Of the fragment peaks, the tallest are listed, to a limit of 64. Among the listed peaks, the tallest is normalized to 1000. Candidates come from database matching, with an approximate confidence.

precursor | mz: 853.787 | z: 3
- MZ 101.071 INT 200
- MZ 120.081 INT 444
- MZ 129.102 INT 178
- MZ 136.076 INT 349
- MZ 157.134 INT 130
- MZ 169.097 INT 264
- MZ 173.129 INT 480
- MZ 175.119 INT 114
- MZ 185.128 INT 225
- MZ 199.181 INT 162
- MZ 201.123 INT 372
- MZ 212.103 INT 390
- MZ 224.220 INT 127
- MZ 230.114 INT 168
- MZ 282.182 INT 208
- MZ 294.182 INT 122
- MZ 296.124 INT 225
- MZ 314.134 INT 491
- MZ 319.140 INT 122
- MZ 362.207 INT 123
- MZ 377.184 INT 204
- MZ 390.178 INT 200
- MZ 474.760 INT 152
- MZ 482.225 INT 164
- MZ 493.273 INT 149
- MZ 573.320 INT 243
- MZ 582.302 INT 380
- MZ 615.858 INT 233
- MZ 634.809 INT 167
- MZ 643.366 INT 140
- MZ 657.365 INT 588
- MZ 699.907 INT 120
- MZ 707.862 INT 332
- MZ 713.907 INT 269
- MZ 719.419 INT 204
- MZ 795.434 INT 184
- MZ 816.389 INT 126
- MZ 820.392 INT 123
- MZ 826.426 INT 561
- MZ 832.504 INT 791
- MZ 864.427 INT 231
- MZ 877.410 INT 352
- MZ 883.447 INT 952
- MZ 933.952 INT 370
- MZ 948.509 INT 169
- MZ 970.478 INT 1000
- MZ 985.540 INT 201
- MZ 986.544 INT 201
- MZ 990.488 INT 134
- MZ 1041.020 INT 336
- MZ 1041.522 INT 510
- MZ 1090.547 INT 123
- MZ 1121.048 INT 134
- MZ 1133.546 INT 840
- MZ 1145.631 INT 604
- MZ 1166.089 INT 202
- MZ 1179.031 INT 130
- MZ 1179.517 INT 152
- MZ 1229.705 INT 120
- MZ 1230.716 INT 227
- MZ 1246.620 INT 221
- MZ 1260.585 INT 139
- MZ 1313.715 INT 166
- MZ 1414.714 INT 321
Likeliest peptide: LPRPAPSLPTDPALYSGPFPFYR (90%)
PTMs: none | Formula: C123H179N29O31 | Theoretical neutral mass: 2558.3322 Da | Share of listed intensity explained: 64% | Backbone bonds with an ion: 10 of 22 | From protein: Decapping and exoribonuclease protein (DXO, O77932) | Protein's organism: Homo sapiens | Stretches of unproven order: L1-S7, P9-D11, P12-A13, P18-F19, P20-Y22
Peak identities: 120.08 (imm(F)) | 136.08 (imm(Y)) | 157.13 (int(AL-CO)) | 169.10 (int(PA)) | 173.13 (int(SL-CO)) | 175.12 (y1) | 185.13 (int(AL)) | 201.12 (int(SL)) | 282.18 (int(PAL)) | 296.12 (int(PTD-H2O)) | 314.13 (int(PTD)) | 482.23 (int(PTDPA)) | 573.32 (b11++) | 582.30 (y4) | 657.37 (b13++) | 707.86 (y12++) | 713.91 (b14++) | 719.42 (b7) | 795.43 (b15++) | 826.43 (y6) | 832.50 (b8) | 864.43 (y15++) | 883.45 (y7) | 970.48 (y8) | 1133.55 (y9) | 1145.63 (b11) | 1166.09 (y21-H2O++) | 1246.62 (y10) | 1313.72 (b13) | 1414.71 (y12)

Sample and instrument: The sample is from Homo sapiens. The protein sample was treated with trypsin for digestion. Fragment ions were generated by HCD.